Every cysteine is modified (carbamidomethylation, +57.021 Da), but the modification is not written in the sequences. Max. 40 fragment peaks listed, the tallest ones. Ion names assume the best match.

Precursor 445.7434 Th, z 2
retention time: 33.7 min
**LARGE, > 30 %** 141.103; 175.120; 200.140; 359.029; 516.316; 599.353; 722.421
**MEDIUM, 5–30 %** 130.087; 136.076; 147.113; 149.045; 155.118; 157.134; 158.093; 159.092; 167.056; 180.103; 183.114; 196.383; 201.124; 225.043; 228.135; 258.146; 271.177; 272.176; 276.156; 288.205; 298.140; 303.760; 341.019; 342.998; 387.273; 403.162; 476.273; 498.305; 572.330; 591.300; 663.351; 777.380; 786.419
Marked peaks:
mz,ion
158.093,y1-NH3+
175.120,y1+
200.140,a2+
228.135,b2+
271.177,y2-NH3+
288.205,y2+
387.273,y3+
498.305,y4-H2O+
516.316,y4+
599.353,y5-CH4SO+
663.351,y5+
Possible sequences: {"NIM(+15.99)EVLR": 0.98}
Molecular formula: C37H67N11O12S; Calculated monoisotopic mass: 889.4691 Da; Mass error: +3.5 ppm; Bond coverage: 5 of 6; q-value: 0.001; Residues the ladder does not order: N1-I2

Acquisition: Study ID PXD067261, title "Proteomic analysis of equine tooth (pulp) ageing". The sample material stems from Equus caballus. Recorded for this sample: material: dental pulp of cheek tooth; extract: guanidine hydrochloride extract. The digest was prepared with trypsin. Instrument of acquisition: Q Exactive HF.